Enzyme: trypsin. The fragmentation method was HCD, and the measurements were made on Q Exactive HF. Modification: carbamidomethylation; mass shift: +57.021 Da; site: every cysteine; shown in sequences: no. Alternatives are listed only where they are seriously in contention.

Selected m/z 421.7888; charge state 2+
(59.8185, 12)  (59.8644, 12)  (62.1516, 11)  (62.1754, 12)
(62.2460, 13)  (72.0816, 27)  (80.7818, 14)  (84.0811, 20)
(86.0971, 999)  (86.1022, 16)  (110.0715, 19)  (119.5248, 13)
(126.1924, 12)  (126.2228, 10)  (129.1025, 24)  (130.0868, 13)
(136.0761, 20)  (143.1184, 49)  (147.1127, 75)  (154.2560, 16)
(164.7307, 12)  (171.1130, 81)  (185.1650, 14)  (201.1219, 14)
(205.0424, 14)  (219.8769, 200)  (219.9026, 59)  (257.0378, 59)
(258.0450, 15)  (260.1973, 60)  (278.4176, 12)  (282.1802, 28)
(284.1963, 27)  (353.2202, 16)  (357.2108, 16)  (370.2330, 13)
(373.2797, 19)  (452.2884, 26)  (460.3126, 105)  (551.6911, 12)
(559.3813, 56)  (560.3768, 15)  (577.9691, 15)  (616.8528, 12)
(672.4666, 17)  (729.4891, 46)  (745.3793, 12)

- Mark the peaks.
  147.1127: y1; 260.1973: y2; 373.2797: y3; 460.3126: y4; 559.3813: y5; 672.4666: y6; 729.4891: y7; 171.1130: b2; 284.1963: b3; 129.1025: y1-H2O; 130.0868: y1-NH3; 452.2884: b5-H2O; 143.1184: a2; 201.1219: internal-SL; 357.2108: internal-GLVS; 72.0816: Imm-V; 84.0811: Imm-K-NH3; 86.0971: Imm-L/I

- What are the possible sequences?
    LGLVSLLK (prob. 99%)

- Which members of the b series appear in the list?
  b2 and b3.

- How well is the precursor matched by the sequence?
  The calculated m/z is 421.7891, so the error is -0.8 ppm.

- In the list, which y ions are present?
  y1, y2, y3, y4, y5, y6 and y7.

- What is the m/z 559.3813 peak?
  That peak, m/z 559.3813, is y5: the last 5 residues (VSLLK), charge 1+.